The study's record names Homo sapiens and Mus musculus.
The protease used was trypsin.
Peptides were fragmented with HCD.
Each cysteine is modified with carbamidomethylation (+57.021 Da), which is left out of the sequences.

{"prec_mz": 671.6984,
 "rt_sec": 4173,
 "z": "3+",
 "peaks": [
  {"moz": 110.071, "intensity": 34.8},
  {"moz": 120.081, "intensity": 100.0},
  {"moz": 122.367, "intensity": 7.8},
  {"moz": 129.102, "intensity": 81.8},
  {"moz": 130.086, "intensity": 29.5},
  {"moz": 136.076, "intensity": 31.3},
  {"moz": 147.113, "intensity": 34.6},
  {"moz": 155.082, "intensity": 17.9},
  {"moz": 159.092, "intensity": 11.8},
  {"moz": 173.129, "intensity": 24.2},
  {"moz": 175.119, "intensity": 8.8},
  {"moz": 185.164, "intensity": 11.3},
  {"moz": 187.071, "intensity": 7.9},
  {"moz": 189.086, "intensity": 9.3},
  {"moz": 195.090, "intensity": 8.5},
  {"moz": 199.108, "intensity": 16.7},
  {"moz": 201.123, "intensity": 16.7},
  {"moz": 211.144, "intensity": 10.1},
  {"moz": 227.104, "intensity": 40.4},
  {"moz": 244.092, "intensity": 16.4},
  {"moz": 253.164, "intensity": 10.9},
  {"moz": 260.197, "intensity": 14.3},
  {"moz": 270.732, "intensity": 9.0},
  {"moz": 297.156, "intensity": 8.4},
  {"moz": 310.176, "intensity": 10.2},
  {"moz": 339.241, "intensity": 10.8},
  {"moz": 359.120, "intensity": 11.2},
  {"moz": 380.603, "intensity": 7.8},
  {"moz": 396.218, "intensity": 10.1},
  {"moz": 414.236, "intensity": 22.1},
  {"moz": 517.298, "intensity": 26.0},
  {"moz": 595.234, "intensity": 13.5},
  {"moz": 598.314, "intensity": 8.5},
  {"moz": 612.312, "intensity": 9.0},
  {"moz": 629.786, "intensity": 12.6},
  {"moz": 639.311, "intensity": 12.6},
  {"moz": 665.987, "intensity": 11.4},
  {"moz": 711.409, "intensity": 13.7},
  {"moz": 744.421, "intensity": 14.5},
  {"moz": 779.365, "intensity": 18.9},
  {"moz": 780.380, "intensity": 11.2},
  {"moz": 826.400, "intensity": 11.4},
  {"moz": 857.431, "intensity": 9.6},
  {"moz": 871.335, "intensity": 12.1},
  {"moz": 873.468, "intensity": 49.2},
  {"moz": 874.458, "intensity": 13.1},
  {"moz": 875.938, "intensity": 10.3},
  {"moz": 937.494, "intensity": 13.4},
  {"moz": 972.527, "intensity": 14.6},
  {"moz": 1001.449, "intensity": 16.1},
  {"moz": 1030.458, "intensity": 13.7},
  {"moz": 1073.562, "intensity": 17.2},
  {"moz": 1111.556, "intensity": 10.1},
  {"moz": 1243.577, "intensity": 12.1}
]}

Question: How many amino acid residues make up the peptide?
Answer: The peptide is 19 residues long.

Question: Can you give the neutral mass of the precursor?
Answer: With 1.00728 as the proton mass, (m/z − 1.00728) × 3 = 2012.073 Da.

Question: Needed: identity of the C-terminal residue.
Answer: Lysine, symbol K.

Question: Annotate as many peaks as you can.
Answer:
129.10	y1-H2O
873.47	y8
147.11	y1
130.09	y1-NH3
517.30	y5
414.24	b4
1073.56	y10
199.11	b4-NH3 2+
972.53	y9
744.42	y7
260.20	y2
711.41	b7
396.22	b4-H2O
598.31	b6
297.16	b3-H2O
187.07	b2

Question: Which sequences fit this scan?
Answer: ADKVPSLTQTVENIGAELK
Conf.: confident, 99%

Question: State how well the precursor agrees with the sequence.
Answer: Calculation gives m/z 671.7003, hence an error of -2.8 ppm.

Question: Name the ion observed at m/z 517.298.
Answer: The annotation at m/z 517.298 is y5, which stands for the last 5 residues (GAELK), charge 1+.

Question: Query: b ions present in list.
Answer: b2, b4, b6 and b7.

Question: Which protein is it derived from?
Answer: Proton-coupled zinc antiporter SLC30A9, mitochondrial (Slc30a9, Q5IRJ6, Mus musculus), residues 81 to 99.